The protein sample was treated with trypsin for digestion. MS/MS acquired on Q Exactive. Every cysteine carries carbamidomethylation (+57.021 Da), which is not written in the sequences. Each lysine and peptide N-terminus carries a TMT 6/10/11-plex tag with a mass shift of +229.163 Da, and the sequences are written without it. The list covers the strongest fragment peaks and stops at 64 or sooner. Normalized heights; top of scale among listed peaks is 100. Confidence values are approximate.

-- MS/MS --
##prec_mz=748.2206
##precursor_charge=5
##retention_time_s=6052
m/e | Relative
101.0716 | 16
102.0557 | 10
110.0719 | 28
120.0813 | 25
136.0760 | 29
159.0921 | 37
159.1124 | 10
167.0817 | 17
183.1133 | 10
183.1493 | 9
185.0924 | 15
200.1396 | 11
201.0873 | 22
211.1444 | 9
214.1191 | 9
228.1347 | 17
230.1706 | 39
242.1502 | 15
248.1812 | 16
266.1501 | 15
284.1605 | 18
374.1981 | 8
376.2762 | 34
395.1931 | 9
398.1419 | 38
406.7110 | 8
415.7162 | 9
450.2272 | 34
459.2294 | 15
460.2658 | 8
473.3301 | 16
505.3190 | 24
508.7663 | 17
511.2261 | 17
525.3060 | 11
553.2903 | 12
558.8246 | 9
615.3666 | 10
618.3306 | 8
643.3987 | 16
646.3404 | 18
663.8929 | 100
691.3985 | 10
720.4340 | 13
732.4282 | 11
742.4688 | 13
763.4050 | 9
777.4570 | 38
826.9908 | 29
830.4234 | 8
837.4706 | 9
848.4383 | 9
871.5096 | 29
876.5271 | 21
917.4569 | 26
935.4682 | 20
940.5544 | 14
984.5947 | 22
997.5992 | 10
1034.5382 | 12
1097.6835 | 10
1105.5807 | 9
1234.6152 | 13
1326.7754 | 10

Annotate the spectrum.
376.2762 y(1) +K, 732.4282 y(4) +PVC, 558.8246 y(7)++ +VER, 615.3666 y(8)++ +L, 1326.7754 y(9) +P, 663.8929 y(9)++, 720.4340 y(10)++ +L, 777.4570 y(11)++ +N, 826.9908 y(12)++ +V, 876.5271 y(13)++ +V, 940.5544 y(14)++ +Q, 460.2658 b(2) +ET, 646.3404 b(3) +W, 848.4383 b(5) +TT, 935.4682 b(6) +S, 1034.5382 b(7) +V, 1105.5807 b(8) +A, 1234.6152 b(9) +E, 871.5096 y(5)-NH3, 830.4234 b(5)-H2O, 917.4569 b(6)-H2O, 167.0817 PS-H2O internal, 183.1493 LP-CO internal, 185.0924 PS internal, 200.1396 VQ-CO internal, 201.0873 AE internal, 211.1444 LP internal, 214.1191 VN internal, 228.1347 VQ internal, 242.1502 LQ internal, 266.1501 PSV-H2O internal, 284.1605 PSV internal, 525.3060 PSVLQ internal, 101.0716 Q immonium, 102.0557 E immonium, 159.0921 W immonium, 230.1706 whole tag

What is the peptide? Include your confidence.
1) ETWTTSVAEVQPSVLQVVNLPLVERPVCK [confident]

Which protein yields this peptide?
Prothrombin (F2, P00735), residues 512 to 540.

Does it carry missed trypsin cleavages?
No missed sites.

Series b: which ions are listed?
b2, b3, b5, b6, b7, b8 and b9.

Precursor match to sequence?
A theoretical m/z of 748.2201 puts the error at +0.7 ppm.